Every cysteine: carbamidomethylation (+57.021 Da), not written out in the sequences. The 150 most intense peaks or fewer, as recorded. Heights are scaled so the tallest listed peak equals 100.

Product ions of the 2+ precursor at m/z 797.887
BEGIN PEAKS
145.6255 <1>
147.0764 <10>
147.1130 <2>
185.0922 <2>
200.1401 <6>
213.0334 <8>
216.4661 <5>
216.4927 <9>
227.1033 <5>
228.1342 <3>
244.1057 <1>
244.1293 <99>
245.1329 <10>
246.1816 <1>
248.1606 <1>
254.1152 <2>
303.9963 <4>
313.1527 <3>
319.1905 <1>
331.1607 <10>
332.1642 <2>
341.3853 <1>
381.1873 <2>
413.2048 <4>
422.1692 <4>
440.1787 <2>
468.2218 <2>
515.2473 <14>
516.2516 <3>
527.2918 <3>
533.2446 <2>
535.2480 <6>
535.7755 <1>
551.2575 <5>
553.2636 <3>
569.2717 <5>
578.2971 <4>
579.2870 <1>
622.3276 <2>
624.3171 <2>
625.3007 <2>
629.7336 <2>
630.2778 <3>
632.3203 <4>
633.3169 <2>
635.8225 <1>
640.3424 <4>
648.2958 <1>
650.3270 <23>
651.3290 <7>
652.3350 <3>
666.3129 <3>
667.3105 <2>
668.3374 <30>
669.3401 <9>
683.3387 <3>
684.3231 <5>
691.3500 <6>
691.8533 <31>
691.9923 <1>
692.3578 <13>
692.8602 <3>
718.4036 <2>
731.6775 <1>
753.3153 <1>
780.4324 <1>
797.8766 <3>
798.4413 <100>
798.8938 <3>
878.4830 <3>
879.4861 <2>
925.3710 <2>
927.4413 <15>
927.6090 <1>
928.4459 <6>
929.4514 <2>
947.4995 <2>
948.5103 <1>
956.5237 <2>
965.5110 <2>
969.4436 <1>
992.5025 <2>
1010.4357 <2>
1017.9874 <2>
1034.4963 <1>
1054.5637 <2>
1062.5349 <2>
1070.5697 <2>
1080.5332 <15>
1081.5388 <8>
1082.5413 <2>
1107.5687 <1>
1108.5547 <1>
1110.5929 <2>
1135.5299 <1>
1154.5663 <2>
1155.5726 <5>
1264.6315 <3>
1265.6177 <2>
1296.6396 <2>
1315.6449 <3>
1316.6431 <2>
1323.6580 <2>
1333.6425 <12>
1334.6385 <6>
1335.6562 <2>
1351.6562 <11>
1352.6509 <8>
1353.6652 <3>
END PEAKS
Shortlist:
  ATAHSTVPLSDPSSPQ: 99%
Molecular formula: C67H107N19O26
Theoretical neutral mass: 1593.7635 Da
Backbone bonds with an ion: 11 of 15
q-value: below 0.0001
From protein: MAGE domain-containing protein (MAGEB1, G5E5F7)
Position in protein: 322-337
Order taken from the database: A1-A3, P8-L9, P12-S13
Peak annotations: 147.0764 y1, 331.1607 y3, 515.2473 y5, 630.2778 y6, 927.4413 y9, 244.1293 b3, 381.1873 b4, 468.2218 b5, 569.2717 b6, 668.3374 b7, 878.4830 b9, 965.5110 b10, 1080.5332 b11, 1264.6315 b13, 1351.6562 b14, 227.1033 y2-NH3, 313.1527 y3-H2O, 551.2575 b6-H2O, 650.3270 b7-H2O, 947.4995 b10-H2O, 1062.5349 b11-H2O, 1333.6425 b14-H2O, 640.3424 a7, 1323.6580 a14, 185.0922 internal PS, 413.2048 internal PLSD, 245.1329 b3 13C, 332.1642 y3 13C, 516.2516 y5 13C, 651.3290 b7-H2O 13C, 652.3350 b7-H2O 13C2, 669.3401 b7 13C, 879.4861 b9 13C, 928.4459 y9 13C, 929.4514 y9 13C2, 948.5103 b10-H2O 13C, 1081.5388 b11 13C, 1082.5413 b11 13C2, 1334.6385 b14-H2O 13C, 1352.6509 b14 13C, 1353.6652 b14 13C2

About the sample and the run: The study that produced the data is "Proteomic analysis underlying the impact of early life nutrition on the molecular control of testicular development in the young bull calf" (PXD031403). Biological source: Bos taurus. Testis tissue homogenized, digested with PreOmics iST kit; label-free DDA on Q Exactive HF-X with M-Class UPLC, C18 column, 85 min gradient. Recorded for this sample: material: testes parenchyma. Digested with trypsin. The fragmentation method was HCD.